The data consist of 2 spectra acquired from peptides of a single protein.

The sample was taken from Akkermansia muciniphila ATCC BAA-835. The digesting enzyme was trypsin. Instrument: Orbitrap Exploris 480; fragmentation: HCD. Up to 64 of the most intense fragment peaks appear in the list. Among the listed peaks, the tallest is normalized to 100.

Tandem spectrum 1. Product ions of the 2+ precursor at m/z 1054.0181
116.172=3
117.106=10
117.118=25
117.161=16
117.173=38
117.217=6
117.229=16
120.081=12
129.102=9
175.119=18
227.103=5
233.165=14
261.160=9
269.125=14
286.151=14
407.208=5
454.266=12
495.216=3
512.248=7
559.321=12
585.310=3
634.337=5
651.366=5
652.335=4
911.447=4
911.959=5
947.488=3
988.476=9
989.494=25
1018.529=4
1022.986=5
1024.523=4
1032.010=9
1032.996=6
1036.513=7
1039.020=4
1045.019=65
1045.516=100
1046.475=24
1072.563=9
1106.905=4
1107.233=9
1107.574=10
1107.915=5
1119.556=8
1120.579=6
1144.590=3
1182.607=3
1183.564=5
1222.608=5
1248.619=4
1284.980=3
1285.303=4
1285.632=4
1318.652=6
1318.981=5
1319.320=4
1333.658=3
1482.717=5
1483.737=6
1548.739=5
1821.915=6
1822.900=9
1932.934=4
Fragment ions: 120.08 -> F immonium, 175.12 -> y_1, 227.10 -> int PE, 269.13 -> b_2-NH3, 286.15 -> b_2, 495.22 -> b_4-NH3, 512.25 -> b_4, 559.32 -> y_5, 911.45 -> y_17++, 947.49 -> y_9, 988.48 -> b_8, 989.49 -> y_18++, 1018.53 -> y_10, 1045.02 -> precursor-H2O++, 1045.52 -> precursor-NH3++, 1119.56 -> y_11, 1248.62 -> y_12, 1318.65 -> b_12, 1482.72 -> y_14, 1548.74 -> b_14, 1821.92 -> y_17, 1932.93 -> b_18
Top candidate: ERPELSFETAASTEALAER
P(correct): 99%
Other possibilities: -

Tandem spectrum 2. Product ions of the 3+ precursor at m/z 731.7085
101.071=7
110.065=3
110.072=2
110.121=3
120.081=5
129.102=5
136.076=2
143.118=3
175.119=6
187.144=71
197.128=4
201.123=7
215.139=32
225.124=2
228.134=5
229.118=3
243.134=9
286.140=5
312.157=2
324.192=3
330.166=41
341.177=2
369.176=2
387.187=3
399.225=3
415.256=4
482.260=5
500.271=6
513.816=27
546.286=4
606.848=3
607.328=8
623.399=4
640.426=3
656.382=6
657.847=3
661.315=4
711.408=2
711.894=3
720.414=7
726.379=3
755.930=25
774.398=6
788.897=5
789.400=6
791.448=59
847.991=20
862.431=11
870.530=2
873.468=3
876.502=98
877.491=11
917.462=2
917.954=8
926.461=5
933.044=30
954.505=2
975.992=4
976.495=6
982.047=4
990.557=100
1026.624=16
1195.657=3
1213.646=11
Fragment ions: 101.07 -> Q immonium, 120.08 -> F immonium, 175.12 -> y_1, 215.14 -> a_2, 225.12 -> b_2-H2O, 243.13 -> b_2, 324.19 -> b_3-H2O, 546.29 -> y_4, 607.33 -> y_10++, 657.85 -> y_11++, 661.32 -> y_5, 774.40 -> y_6, 788.90 -> y_13++, 789.40 -> y_13++ 13C, 862.43 -> y_14++, 873.47 -> y_7, 917.46 -> y_15-H2O++, 917.95 -> y_15-NH3++, 926.46 -> y_15++, 975.99 -> y_16++, 976.50 -> y_16++ 13C, 1213.65 -> y_10
Top candidate: ELVQFDFTPDKVIDEIER
P(correct): 99%
Other possibilities: -
Apparently also in the isolation window: TIDIGIAAQVADGVMVPVLRR [z=3] - 330.17 -> b_3, 500.27 -> b_5, 640.43 -> y_5, 870.53 -> y_7, 1026.62 -> y_9

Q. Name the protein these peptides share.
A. Lipid-A-disaccharide synthase (Amuc_2052, B2UP91).

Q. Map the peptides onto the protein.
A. ERPELSFETAASTEALAER (214-232), ELVQFDFTPDKVIDEIER (319-336).

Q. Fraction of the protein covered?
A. Residue count: 37 covered of 376 total (10%).